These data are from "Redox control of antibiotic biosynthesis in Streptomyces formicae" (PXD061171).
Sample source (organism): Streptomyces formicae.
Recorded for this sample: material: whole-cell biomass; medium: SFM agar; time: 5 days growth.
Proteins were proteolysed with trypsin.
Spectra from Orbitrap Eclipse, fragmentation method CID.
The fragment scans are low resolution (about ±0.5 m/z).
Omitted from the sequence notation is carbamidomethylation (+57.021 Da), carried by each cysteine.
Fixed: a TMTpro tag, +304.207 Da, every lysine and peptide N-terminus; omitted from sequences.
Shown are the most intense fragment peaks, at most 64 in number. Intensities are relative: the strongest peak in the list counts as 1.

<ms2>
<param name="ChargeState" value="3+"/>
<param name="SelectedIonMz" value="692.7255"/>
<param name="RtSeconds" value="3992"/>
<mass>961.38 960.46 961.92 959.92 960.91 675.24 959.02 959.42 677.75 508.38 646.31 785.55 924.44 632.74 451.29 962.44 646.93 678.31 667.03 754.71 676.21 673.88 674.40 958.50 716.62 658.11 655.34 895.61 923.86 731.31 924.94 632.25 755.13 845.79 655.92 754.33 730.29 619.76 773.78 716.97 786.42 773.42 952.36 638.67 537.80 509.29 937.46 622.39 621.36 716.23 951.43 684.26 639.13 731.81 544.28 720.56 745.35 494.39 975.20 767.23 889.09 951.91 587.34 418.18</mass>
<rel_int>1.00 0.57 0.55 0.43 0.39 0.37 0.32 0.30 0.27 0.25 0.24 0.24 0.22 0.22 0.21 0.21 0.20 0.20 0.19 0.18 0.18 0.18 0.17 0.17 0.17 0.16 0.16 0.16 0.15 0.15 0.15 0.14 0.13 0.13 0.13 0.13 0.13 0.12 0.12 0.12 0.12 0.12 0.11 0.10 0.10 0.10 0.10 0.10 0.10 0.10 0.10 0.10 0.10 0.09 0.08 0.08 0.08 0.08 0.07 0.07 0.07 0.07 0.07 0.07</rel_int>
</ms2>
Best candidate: FYDKEPTAEVLR
Conf.: 90%
Elemental formula: C83[13C]14H152N18[15N]4O27
Calculated monoisotopic mass: 2075.1548 Da
Cleavages seen: 5 of 11
Protein: 1-acyl-sn-glycerol-3-phosphate acyltransferase (KY5_5736, A0A291QGZ5)
Taxon: Streptomyces formicae
Observed mass: 2075.155 Da
Peaks accounted for: 785.55 y7+; 673.88 y9++; 730.29 b3+; 745.35 b7++; 845.79 b9++; 951.43 b11++; 786.42 y7+ 13C